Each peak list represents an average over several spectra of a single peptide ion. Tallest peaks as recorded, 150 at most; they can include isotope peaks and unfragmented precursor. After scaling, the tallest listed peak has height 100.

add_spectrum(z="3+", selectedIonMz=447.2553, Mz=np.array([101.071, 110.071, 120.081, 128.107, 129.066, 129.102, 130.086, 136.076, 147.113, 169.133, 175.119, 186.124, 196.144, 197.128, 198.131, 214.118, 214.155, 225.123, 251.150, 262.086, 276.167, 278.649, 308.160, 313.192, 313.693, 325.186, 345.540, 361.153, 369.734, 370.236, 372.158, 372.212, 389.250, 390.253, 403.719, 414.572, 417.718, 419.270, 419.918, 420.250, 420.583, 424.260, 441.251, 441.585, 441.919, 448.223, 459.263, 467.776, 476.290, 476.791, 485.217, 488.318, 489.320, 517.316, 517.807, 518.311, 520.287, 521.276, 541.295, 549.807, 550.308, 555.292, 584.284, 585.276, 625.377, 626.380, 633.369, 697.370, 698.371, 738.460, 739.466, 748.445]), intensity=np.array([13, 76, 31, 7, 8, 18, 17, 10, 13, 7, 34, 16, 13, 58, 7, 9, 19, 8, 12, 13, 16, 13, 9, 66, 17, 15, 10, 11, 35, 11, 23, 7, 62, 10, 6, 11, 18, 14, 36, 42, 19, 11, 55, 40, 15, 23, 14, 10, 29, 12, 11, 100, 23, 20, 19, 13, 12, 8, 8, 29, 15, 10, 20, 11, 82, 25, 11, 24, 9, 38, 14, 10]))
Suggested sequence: QLM[Oxidation]NVLHVITR
Assignment confidence: 99%
Mods: oxidation on M3
Formula: C58H102N18O16S
Protein's organism: Escherichia coli
Order not fixed by the main ion series: Q1-L2
Peak assignments: 101.071 a(1), 110.071 H immonium, 175.119 y(1), 186.124 y(3)-H2O^2, 214.118 int(NV), 214.155 a(2), 225.123 b(2)-NH3, 251.150 int(LH), 262.086 int(M[Oxidation]N), 276.167 y(2), 313.192 y(5)^2, 313.693 y(5)^2+i, 325.186 b(3)-CH4SO, 361.153 int(M[Oxidation]NV), 369.734 y(6)^2, 370.236 y(6)^2+i, 372.158 b(3)-NH3, 389.250 y(3), 390.253 y(3)+i, 417.718 b(7)-H2O^2, 419.270 y(7)^2, 441.251 p-H2O^3, 441.585 p-H2O^3+i, 441.919 p-H2O^3+2i, 467.776 y(8)-NH3^2, 476.290 y(8)^2, 476.791 y(8)^2+i, 485.217 b(4)-H2O, 488.318 y(4), 489.320 y(4)+i, 517.807 y(9)-CH4SO^2, 518.311 y(9)-CH4SO^2+i, 541.295 y(9)-NH3^2, 549.807 y(9)^2, 550.308 y(9)^2+i, 584.284 b(5)-H2O, 625.377 y(5), 626.380 y(5)+i, 697.370 b(6)-H2O, 698.371 b(6)-H2O+i, 738.460 y(6), 739.466 y(6)+i

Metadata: organism=Escherichia coli. Fragmented using HCD.